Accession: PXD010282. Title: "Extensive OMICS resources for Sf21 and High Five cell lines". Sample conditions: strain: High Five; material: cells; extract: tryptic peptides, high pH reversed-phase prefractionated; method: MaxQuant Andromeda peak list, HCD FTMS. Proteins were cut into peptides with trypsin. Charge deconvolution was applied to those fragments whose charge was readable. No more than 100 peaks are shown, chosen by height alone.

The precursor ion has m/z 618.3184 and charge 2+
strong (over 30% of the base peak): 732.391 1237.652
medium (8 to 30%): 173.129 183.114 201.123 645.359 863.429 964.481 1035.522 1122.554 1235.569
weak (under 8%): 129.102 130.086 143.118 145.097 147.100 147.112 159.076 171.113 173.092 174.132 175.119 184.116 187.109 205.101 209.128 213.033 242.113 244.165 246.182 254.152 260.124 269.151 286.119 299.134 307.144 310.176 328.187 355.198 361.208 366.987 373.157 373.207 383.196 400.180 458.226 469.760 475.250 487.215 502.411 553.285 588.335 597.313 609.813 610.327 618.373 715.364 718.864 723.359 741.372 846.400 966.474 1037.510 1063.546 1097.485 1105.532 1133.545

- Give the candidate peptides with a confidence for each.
  LSATMSGINDVK
Match probability: 99%

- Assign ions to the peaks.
  129.102: y1-H2O
130.086: y1-NH3
143.118: internal GI-CO
145.097: internal AT-CO
147.112: y1
159.076: internal SA
171.113: internal GI
173.092: internal AT
173.129: a2
174.132: a2 isotope
183.114: b2-H2O
184.116: b2-H2O isotope
201.123: b2
242.113: internal SAT-H2O
244.165: a3
246.182: y2
254.152: b3-H2O
260.124: internal SAT
355.198: b4-H2O
361.208: y3
373.207: b4
400.180: internal GIND
458.226: y4-NH3
475.250: y4
588.335: y5
609.813: precursor-NH3++
645.359: y6
715.364: y7-NH3
732.391: y7
846.400: y8-NH3
863.429: y8
964.481: y9
1035.522: y10
1105.532: y11-NH3
1122.554: y11